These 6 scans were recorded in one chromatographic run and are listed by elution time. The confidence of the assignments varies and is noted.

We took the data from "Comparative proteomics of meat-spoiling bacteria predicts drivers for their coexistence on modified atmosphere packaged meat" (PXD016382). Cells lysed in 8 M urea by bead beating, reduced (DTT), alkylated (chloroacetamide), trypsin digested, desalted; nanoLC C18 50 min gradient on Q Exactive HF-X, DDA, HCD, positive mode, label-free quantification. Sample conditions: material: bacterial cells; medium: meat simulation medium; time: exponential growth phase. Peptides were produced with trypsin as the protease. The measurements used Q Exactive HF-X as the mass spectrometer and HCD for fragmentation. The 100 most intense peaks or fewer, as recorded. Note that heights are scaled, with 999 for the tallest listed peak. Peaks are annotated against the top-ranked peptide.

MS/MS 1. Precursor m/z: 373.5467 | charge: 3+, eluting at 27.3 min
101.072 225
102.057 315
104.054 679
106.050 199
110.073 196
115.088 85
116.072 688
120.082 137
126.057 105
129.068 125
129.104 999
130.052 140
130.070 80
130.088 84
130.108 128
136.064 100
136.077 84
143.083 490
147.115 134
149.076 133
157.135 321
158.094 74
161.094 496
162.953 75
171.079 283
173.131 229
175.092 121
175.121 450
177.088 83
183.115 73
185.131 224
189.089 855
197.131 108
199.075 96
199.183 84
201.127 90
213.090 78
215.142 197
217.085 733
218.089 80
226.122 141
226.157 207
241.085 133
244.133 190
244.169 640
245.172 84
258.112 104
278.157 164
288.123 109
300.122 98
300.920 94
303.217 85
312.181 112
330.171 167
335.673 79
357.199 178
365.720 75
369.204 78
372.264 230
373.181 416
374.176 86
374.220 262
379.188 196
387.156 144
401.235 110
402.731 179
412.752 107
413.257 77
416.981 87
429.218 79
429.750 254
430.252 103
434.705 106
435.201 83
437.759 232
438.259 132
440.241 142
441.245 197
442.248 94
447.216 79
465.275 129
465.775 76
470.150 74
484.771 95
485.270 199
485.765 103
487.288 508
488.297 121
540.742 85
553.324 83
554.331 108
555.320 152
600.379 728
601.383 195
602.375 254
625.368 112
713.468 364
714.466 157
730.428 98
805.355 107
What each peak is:
102.057  E immonium
129.104  y1-H2O+
130.088  y1-NH3+
147.115  y1+
161.094  a2+
171.079  b2-H2O+
189.089  b2+
226.157  y2-H2O+
244.169  y2+
245.172  y2+ iso1
258.112  b3-H2O+
330.171  int(SEI)
387.156  b4-H2O+
412.752  y7-H2O++
413.257  y7-H2O++ iso1
429.218  b8-NH3++
465.275  y8++
465.775  y8++ iso1
600.379  y5+
601.383  y5+ iso1
713.468  y6+
714.466  y6+ iso1
Likeliest peptide: STSEIIDKPK at M+1 (0.99)

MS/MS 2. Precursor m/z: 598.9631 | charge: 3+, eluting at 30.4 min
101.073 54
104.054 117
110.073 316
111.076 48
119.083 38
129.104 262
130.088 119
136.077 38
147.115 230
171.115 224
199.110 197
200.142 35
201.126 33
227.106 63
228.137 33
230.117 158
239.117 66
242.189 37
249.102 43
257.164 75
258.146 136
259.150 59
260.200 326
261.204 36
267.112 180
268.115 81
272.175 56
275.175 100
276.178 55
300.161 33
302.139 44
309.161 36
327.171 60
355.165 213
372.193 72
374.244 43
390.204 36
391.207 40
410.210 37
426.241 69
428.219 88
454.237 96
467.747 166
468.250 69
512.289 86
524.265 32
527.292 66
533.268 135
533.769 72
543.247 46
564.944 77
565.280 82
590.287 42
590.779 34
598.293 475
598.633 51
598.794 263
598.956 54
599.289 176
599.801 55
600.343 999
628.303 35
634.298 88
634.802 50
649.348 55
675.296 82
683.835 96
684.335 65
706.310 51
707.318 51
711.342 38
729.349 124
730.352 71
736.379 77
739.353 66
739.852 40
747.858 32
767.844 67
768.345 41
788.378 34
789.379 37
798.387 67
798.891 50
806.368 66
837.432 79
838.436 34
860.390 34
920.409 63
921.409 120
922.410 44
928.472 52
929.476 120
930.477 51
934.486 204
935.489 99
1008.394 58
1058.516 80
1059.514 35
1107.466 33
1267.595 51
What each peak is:
101.073  Q immonium
104.054  M immonium
110.073  H immonium
111.076  H immonium iso1
129.104  y1-H2O+
130.088  y1-NH3+
147.115  y1+
171.115  a2+
199.110  b2+
200.142  int(QV-CO)
228.137  int(QV)
230.117  int(TQ)
242.189  y2-H2O+
260.200  y2+
261.204  y2+ iso1
300.161  b3+
302.139  int(VSD)
309.161  int(PTQ-H2O)
327.171  int(PTQ)
410.210  b4-H2O+
426.241  int(PTQV)
428.219  b4+
467.747  y8++
468.250  y8++ iso1
512.289  y4+
524.265  y9-H2O++
527.292  b5+
533.268  y9++
533.769  y9++ iso1
564.944  y15+++
565.280  y15+++ iso1
590.779  y10++
628.303  int(PTQVSD)
634.298  y11++
634.802  y11++ iso1
649.348  y5+
675.296  int(PTSHHD)
683.835  y12++
684.335  y12++ iso1
711.342  b7-H2O+
729.349  b7+
730.352  b7+ iso1
736.379  y6+
739.353  y13-NH3++
739.852  y13-NH3++ iso1
747.858  y13++
767.844  b14++
768.345  b14++ iso1
789.379  y14-H2O++
798.387  y14++
798.891  y14++ iso1
837.432  y7+
838.436  y7+ iso1
860.390  b8+
934.486  y8+
935.489  y8+ iso1
1267.595  y11+
Likeliest peptide: TPTQVSDMPTSHHDLK at M+1 (0.99)

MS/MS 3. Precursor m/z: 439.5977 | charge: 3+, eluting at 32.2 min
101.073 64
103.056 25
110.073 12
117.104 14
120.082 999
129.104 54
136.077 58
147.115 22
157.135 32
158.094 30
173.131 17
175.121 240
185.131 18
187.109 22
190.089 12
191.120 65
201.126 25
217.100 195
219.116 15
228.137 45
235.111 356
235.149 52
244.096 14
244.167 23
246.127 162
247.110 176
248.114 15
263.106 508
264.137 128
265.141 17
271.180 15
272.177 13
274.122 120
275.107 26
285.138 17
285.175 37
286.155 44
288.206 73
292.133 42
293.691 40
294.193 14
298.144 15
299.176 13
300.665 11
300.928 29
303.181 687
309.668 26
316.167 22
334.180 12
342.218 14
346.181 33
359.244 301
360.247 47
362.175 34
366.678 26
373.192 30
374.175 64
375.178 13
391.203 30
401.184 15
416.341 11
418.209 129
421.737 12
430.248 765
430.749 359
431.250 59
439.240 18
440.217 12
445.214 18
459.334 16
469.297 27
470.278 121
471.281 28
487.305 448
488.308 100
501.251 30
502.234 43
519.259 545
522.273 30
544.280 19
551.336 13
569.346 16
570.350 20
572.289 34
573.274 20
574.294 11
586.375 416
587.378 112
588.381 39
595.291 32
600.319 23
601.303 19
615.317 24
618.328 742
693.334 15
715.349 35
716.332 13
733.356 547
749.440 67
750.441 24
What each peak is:
101.073  Q immonium
129.104  y1-H2O+
147.115  y1+
459.334  y4+
544.280  b5+
615.317  b6+
Likeliest peptide: KATQDALEALKK at M+1 (0.30)

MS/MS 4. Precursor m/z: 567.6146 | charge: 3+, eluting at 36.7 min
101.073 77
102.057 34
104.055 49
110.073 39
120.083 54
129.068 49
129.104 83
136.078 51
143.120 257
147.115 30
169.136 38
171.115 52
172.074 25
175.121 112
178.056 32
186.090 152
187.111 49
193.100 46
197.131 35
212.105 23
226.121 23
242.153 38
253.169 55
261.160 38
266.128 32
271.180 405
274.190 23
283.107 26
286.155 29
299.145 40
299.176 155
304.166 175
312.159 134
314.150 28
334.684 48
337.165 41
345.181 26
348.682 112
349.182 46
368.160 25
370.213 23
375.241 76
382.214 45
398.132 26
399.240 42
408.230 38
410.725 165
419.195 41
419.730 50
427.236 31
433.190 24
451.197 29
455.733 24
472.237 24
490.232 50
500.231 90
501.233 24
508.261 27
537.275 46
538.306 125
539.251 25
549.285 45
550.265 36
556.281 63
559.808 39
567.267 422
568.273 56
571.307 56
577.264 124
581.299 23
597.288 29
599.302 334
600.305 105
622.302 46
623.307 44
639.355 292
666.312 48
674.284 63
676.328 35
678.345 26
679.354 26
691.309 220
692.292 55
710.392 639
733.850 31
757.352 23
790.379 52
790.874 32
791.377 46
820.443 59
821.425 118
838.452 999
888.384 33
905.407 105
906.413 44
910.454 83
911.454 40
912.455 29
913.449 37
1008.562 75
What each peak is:
101.073  a2+
102.057  E immonium
110.073  H immonium
129.068  b2+
136.078  Y immonium
175.121  y1+
266.128  b3+
286.155  y2-H2O+
304.166  y2+
312.159  int(PVD)
337.165  b4+
348.682  b7++
349.182  b7++ iso1
419.195  y3+
455.733  b9++
472.237  a5+
490.232  y4+
500.231  b5+
501.233  b5+ iso1
571.307  a6+
577.264  y5+
597.288  b12-NH3++
599.302  b6+
600.305  b6+ iso1
674.284  y6-NH3+
678.345  b7-H2O+
679.354  b7-H2O+ iso1
691.309  y6+
790.379  y7+
791.377  y7+ iso1
888.384  y8-NH3+
905.407  y8+
906.413  y8+ iso1
910.454  b9+
911.454  b9+ iso1
912.455  b9+ iso2
Likeliest peptide: AGHAYVPVDVNSADER at M+1 (0.99)

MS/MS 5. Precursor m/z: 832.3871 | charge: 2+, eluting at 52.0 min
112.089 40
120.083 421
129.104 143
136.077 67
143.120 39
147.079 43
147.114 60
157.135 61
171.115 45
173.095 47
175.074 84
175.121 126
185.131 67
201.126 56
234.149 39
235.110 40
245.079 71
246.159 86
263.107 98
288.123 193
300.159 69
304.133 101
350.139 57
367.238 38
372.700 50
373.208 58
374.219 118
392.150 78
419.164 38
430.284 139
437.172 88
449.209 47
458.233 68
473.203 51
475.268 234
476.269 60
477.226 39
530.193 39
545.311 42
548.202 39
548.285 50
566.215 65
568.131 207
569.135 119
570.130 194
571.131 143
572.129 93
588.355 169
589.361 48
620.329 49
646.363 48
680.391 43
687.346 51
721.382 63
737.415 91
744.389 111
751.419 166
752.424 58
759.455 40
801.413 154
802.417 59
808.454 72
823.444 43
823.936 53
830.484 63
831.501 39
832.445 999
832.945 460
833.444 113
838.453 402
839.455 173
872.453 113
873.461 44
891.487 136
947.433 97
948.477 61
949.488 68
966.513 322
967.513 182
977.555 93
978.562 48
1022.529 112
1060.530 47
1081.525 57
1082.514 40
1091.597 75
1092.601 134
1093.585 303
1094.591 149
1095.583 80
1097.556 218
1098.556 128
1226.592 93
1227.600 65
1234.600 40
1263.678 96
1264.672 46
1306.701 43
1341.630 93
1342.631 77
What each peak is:
112.089  R-NH3 immonium
120.083  F immonium
136.077  Y immonium
147.079  a2+
175.074  b2+
175.121  y1+
246.159  y2+
304.133  b3-H2O+
350.139  int(SFD)
374.219  y3+
392.150  int(FDE)
419.164  b4-H2O+
437.172  b4+
475.268  y4+
476.269  y4+ iso1
548.202  b5-H2O+
566.215  b5+
588.355  y5+
589.361  y5+ iso1
751.419  y6+
752.424  y6+ iso1
838.453  y7+
839.455  y7+ iso1
949.488  y8-NH3+
966.513  y8+
967.513  y8+ iso1
1097.556  y9+
1098.556  y9+ iso1
1226.592  y10+
1227.600  y10+ iso1
1341.630  y11+
1342.631  y11+ iso1
Likeliest peptide: SSFDEMQSYLTQAR at M+1 (0.99)

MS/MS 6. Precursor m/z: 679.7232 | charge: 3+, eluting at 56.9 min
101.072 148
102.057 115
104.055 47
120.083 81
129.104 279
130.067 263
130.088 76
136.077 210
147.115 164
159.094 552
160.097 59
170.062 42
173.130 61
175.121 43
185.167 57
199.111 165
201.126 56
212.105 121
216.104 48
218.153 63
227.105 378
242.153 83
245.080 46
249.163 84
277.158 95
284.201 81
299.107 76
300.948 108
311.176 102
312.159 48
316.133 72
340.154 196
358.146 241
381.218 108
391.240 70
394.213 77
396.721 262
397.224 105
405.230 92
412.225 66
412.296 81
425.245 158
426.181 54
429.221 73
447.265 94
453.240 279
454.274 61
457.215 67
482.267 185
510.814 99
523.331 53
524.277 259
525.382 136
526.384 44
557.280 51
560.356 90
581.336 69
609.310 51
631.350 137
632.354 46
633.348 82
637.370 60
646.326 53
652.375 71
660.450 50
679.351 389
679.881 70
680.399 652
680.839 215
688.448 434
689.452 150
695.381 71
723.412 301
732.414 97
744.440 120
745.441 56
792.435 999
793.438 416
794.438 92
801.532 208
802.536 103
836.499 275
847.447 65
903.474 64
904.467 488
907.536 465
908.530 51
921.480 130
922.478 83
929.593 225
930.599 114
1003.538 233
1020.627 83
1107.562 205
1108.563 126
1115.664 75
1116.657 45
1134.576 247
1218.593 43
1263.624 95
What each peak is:
101.072  Q immonium
102.057  E immonium
129.104  y1-H2O+
130.088  y1-NH3+
136.077  Y immonium
147.115  y1+
159.094  W immonium
160.097  W immonium iso1
201.126  y2-NH3+
218.153  y2+
284.201  int(LGI)
311.176  int(PNV)
381.218  y3+
396.721  y7++
397.224  y7++ iso1
412.225  int(PNVT)
412.296  b4+
447.265  int(GILY)
482.267  y4+
525.382  b5+
526.384  b5+ iso1
557.280  int(IQWE)
581.336  y5+
609.310  y10-H2O++
646.326  int(PNVTYA)
660.450  a6+
688.448  b6+
689.452  b6+ iso1
695.381  y6+
792.435  y7+
793.438  y7+ iso1
794.438  y7+ iso2
801.532  b7+
802.536  b7+ iso1
903.474  y8-H2O+
921.480  y8+
922.478  y8+ iso1
929.593  b8+
930.599  b8+ iso1
1107.562  y9+
1108.563  y9+ iso1
1218.593  y10-NH3+
Likeliest peptide: KLGILYIQWEPNVTYAK at M+1 (0.50) / KIGILYIQWEPNVTYAK at M+1 (0.50)
These differ only by I and L, which have the same mass.